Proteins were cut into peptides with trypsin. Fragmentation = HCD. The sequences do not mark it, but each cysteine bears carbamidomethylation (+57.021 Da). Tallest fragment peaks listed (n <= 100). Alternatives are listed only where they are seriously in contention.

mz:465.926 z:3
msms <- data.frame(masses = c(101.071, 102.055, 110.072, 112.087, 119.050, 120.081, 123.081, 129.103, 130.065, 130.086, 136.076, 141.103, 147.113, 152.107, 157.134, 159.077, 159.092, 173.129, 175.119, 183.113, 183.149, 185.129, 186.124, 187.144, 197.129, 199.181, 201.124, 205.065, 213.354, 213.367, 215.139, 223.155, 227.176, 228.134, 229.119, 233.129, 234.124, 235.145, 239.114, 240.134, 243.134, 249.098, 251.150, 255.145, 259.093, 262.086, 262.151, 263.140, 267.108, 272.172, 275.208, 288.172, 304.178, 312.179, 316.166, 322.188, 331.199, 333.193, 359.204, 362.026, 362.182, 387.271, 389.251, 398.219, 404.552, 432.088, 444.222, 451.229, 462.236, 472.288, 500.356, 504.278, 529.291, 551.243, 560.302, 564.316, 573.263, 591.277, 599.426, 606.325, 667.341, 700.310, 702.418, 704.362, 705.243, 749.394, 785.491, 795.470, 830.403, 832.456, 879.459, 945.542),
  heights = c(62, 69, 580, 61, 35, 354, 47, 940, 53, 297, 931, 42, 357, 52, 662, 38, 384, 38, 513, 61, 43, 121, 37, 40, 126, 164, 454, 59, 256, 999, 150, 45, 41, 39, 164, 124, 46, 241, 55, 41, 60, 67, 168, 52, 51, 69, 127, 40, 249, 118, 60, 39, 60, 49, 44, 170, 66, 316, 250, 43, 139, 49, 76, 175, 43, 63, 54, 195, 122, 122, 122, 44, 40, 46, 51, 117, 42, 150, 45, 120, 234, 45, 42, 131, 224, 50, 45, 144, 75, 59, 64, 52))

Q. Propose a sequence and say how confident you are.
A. {"ALHELKLEEWK": "very strong, 99%"}

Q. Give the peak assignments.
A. y_1+ 147.113; y_2+ 333.193; y_3+ 462.236; y_4+ 591.277; y_5+ 704.362; y_6+ 832.456; y_7+ 945.542; y_9++ 606.325; y_9+++ 404.552; b_2+ 185.129; b_3+ 322.188; b_4+ 451.229; b_5+ 564.316; y_1-H2O+ 129.103; y_1-NH3+ 130.086; y_2-NH3+ 316.166; y_3-H2O+ 444.222; y_4-H2O+ 573.263; b_3-H2O+ 304.178; a_2+ 157.134; imm E 102.055; imm H 110.072; imm W 159.092